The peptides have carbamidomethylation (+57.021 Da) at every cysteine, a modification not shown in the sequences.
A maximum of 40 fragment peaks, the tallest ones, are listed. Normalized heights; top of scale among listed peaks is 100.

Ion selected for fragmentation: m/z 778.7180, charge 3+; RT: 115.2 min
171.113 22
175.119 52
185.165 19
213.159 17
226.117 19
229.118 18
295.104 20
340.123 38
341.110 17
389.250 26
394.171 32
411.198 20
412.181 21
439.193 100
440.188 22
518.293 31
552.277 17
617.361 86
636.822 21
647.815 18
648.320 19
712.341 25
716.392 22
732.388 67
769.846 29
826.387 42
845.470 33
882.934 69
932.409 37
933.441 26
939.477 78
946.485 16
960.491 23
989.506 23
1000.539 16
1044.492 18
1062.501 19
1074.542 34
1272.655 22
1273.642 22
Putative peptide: EGGNVLLLDEPTNDLDVETLR + a sodium ion in place of a proton (+21.982 Da) (site open)
How sure: 55%
Competing matches: EGGNVILLDEPTNDLDVETLR with a sodium ion in place of a proton (+21.982 Da) (unlocalised) (30%)
Precursor neutral mass: 2333.132 Da
Assignments (first sequence): b5-H2O (439.193), y5 (617.361), y16²⁺ (939.477), y15²⁺ (882.934), y6 (732.388), y1 (175.119), y14²⁺ (826.387), b4-H2O (340.123), y9 (1074.542), y7 (845.470), y4 (518.293), y13²⁺ (769.846), y3 (389.250), y12²⁺ (712.341), y8 (960.491), y11 (1272.655), y11²⁺ (636.822), b10 (1062.501), internal-VL-CO (185.165), b10-H2O (1044.492), internal-LD (229.118), b6-H2O (552.277), internal-VL (213.159), b4-NH3 (341.110)

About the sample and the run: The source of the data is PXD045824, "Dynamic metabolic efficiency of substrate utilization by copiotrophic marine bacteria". The study covers Alteromonas macleodii and Ruegeria pomeroyi DSS-3. Conditions of this sample: strain: DSS-3; material: cells; medium: acetate. The peptides result from digestion with trypsin. The instrument in this experiment was Orbitrap Fusion.